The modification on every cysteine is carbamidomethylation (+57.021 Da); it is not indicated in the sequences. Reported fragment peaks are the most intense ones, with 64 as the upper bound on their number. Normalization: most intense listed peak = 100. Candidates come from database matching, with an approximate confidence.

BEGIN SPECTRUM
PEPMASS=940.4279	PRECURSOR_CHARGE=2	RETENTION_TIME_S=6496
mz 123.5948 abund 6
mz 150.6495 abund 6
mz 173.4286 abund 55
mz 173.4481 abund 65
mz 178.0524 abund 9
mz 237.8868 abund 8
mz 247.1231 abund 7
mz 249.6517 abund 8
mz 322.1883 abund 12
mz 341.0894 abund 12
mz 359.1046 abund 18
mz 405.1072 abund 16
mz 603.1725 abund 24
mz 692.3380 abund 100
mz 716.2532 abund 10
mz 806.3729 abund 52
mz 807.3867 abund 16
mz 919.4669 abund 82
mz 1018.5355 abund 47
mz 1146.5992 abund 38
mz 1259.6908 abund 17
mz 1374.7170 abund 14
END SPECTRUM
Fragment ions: [(322.19, "y2"), (692.34, "y6"), (806.37, "y7"), (919.47, "y8"), (1018.54, "y9"), (1146.60, "y10"), (1259.69, "y11"), (1374.72, "y12"), (359.10, "b3-H2O"), (603.17, "b5-H2O"), (716.25, "b6-H2O"), (405.11, "int(CED)")]
Best hit: ESCEDLQVLNPGSEFR 0.99
Chemical formula: C78H122N22O30S | Precursor mass error: -0.3 ppm | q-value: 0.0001 | Protein match: Serine/threonine-protein kinase Nek4 (Nek4, Q9Z1J2) | Residues: 674-689 | Stretches of unproven order: E1-E4, P11-E14, F15-R16

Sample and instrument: The biological source of the sample is Mus musculus. Sample details: material: testis lysate; treatment: SLX/SLXL1 antibody immunoprecipitation. The peptides come from proteins digested with trypsin. Frag. method: HCD.